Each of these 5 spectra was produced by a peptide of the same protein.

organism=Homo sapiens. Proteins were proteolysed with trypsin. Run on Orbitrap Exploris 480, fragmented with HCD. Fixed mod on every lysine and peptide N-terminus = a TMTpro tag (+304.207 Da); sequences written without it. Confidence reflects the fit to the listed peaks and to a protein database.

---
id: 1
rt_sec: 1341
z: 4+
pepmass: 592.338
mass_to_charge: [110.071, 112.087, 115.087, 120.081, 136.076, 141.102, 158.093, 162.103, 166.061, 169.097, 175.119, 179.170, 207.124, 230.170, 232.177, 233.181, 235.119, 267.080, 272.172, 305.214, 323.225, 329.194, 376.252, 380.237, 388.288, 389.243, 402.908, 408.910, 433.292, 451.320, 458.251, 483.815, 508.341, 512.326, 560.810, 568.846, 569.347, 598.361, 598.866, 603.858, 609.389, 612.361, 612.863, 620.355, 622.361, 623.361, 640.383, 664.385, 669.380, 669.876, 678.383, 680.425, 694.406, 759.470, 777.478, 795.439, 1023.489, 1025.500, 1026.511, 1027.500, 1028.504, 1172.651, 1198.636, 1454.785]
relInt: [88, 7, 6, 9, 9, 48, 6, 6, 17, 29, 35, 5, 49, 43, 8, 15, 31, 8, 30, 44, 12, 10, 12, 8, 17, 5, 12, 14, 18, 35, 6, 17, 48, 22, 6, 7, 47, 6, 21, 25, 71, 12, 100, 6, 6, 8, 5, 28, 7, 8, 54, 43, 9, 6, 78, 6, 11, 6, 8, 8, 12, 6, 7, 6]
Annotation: y1 +K 451.320 | y2 +G 508.341 | y3 +T 609.389 | y4 +A 680.425 | y5 +P 777.478 | y5²⁺ 389.243 | b1 +A 376.252 | b3²⁺ +GK 433.292 | b4²⁺ +T 483.815 | b5²⁺ +G 512.326 | b6²⁺ +N 569.347 | b7²⁺ +S 612.863 | b8²⁺ +M 678.383 | b10²⁺ +PH 795.439 | y5-H2O 759.470 | y5-H2O²⁺ 380.237 | b7-H2O²⁺ 603.858 | b8-H2O²⁺ 669.380 | b8-NH3²⁺ 669.876 | int PA-CO 141.102 | int PA 169.097 | int PH-CO 207.124 | int PH 235.119 | Imm-H 110.071 | cleaved tag 305.214
Match: AGKTGNSMPHPATGK, probability 0.99

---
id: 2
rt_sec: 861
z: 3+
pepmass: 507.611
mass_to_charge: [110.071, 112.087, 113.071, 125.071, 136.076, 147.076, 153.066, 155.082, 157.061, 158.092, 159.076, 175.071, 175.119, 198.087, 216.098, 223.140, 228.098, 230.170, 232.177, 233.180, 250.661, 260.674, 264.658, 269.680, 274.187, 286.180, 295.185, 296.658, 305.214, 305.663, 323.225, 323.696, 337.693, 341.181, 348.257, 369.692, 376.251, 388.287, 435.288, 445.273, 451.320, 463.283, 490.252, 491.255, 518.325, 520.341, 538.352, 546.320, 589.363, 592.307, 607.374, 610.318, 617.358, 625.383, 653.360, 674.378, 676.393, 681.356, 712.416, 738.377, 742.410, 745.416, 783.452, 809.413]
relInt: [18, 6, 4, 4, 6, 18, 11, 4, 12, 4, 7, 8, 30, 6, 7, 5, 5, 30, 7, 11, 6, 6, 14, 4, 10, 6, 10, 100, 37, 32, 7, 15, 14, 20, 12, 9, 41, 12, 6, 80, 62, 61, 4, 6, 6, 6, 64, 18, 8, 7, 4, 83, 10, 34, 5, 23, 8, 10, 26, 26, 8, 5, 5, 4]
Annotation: y1 +K 451.320 | y2 +S 538.352 | y2²⁺ 269.680 | y3 +S 625.383 | y4 +S 712.416 | y5 +A 783.452 | b1 +A 376.251 | b2 +S 463.283 | b3 +M[+15.9949] 610.318 | b4 +A 681.356 | b5 +G 738.377 | b6 +A 809.413 | y2-H2O 520.341 | y2-H2O²⁺ 260.674 | y3-H2O 607.374 | b2-H2O 445.273 | b3-CH4SO 546.320 | b3-H2O 592.307 | b4-CH4SO 617.358 | b5-CH4SO 674.378 | b6-CH4SO 745.416 | a1 348.257 | a2 435.288 | a4 653.360 | int SS-CO 147.076 | int SS-H2O 157.061 | int AS 159.076 | int SS 175.071 | int GAS-H2O 198.087 | int GAS 216.098 | cleaved tag 305.214
Match: ASM[+15.9949]AGASSSK, probability 0.99

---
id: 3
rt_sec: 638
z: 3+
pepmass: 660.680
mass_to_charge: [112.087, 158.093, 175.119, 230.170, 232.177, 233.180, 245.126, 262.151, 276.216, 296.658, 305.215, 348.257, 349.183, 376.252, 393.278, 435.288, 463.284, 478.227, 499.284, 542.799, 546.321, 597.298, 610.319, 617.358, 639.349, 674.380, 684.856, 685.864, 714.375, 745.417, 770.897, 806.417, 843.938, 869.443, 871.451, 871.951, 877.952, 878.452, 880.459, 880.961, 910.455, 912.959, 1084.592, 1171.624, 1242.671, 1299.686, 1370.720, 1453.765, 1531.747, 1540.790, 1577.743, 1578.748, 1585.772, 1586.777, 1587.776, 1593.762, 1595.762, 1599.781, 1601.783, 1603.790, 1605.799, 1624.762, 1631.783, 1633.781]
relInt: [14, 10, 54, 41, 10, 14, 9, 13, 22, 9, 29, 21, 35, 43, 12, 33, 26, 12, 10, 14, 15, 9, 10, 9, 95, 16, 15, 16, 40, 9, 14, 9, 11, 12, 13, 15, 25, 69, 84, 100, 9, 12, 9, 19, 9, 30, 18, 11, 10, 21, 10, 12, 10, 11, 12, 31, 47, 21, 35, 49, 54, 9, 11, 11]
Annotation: y1 +R 175.119 | y2 +S 262.151 | y3 +S 349.183 | y4 +E 478.227 | y6²⁺ +SK 499.284 | y7 +S 1084.592 | y7²⁺ 542.799 | y8 +S 1171.624 | y9 +A 1242.671 | y10 +G 1299.686 | y11 +A 1370.720 | y11²⁺ 685.864 | b1 +A 376.252 | b2 +S 463.284 | b3 +M[+15.9949] 610.319 | y1-NH3 158.093 | y2-NH3 245.126 | y12-CH4SO 1453.765 | y13-CH4SO 1540.790 | y13-H2O 1586.777 | b3-CH4SO 546.321 | b4-CH4SO 617.358 | b5-CH4SO 674.380 | b6-CH4SO 745.417 | a1 348.257 | a2 435.288 | p-CH4SO³⁺ 639.349 | Imm-R-NH3 112.087 | cleaved tag 305.215 | y13-H2O 13C 1587.776
Match: ASM[+15.9949]AGASSSKESSR, probability 0.99

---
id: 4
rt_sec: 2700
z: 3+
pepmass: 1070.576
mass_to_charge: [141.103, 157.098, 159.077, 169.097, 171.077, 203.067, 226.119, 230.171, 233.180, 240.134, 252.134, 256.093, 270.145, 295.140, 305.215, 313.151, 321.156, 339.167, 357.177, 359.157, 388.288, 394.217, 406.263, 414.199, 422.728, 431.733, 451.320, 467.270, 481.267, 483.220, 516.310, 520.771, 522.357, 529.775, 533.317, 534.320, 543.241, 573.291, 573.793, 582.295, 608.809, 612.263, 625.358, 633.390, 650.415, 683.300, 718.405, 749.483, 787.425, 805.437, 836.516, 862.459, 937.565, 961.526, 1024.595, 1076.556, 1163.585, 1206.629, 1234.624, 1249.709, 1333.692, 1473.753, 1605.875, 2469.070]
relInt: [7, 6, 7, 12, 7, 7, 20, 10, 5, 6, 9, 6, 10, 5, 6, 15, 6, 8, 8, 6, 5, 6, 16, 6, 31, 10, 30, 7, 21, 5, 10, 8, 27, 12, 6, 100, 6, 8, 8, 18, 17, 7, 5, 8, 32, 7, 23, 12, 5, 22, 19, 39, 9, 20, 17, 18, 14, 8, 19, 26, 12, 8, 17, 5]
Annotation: y1 +K 451.320 | y2 +A 522.357 | y3 +Q 650.415 | y4 +V 749.483 | y5 +S 836.516 | y6 +T 937.565 | y7 +S 1024.595 | y9 +PQ 1249.709 | y9²⁺ 625.358 | y13 1605.875 | b1 +T 406.263 | b2 +Q 534.320 | b4 +PS 718.405 | b5 +S 805.437 | b6 +G 862.459 | b7 +V 961.526 | b8 +D 1076.556 | b9 +S 1163.585 | b10 +A 1234.624 | b11 +V 1333.692 | y3-NH3 633.390 | b2-H2O 516.310 | b5-H2O 787.425 | b13-H2O 1473.753 | a10 1206.629 | int PA-CO 141.103 | int GV 157.098 | int SA 159.077 | int PA 169.097 | int DS 203.067 | int QP 226.119 | int PAT-H2O 252.134 | int PAT 270.145 | int QPS-H2O 295.140 | int QPS 313.151 | int PATS 357.177 | int SGVD 359.157 | int TSPQ 414.199 | int PSSGVD 543.241 | cleaved tag 305.215
Match: TQPSSGVDSAVGTLPATSPQSTSVQAK, probability 0.99

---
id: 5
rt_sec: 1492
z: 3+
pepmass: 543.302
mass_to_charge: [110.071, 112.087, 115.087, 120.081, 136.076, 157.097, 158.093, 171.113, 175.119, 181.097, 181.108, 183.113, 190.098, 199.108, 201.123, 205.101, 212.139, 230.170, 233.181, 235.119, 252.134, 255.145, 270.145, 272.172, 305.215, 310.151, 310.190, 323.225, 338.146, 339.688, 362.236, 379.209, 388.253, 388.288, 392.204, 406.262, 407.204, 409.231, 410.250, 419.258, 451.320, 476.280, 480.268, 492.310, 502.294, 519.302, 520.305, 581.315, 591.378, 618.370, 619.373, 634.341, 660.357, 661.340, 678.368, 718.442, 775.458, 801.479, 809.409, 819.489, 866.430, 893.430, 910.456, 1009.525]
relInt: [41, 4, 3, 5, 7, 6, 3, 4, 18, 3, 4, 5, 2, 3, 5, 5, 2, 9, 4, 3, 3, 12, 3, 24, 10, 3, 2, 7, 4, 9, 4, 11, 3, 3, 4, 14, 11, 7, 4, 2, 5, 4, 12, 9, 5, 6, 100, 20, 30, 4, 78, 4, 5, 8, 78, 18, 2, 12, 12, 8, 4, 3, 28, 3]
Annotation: y1 +R 175.119 | y2 +P 272.172 | y3 +H 409.231 | y4 +A 480.268 | y5 +T 581.315 | y6 +P 678.368 | y6²⁺ 339.688 | y7 +M 809.409 | y8 +T 910.456 | y9 +V 1009.525 | b1 +T 406.262 | b2 +N 520.305 | b3 +V 619.373 | b4 +V 718.442 | b5 +T 819.489 | y1-NH3 158.093 | y2-NH3 255.145 | y3-NH3 392.204 | y6-H2O 660.357 | y6-NH3 661.340 | y8-NH3 893.430 | b2-H2O 502.294 | b5-H2O 801.479 | a2 492.310 | a3 591.378 | int PT-CO 171.113 | int PT-H2O 181.097 | int VT-H2O 183.113 | int PT 199.108 | int VT 201.123 | int HP 235.119 | int PTA-H2O 252.134 | int PTA 270.145 | int TAH 310.151 | int PTAH 407.204 | Imm-H 110.071 | Imm-R-NH3 112.087 | cleaved tag 305.215
Match: TNVVTMPTAHPR, probability 0.99

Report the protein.
Treacle protein (TCOF1, Q13428).

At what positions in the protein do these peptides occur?
AGKTGNSMPHPATGK (132-146), TNVVTMPTAHPR (1019-1030), ASMAGASSSK (1035-1044), ASMAGASSSKESSR (1035-1048), TQPSSGVDSAVGTLPATSPQSTSVQAK (1094-1120).

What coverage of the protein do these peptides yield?
Sequence coverage is 5% (68 of 1488 residues).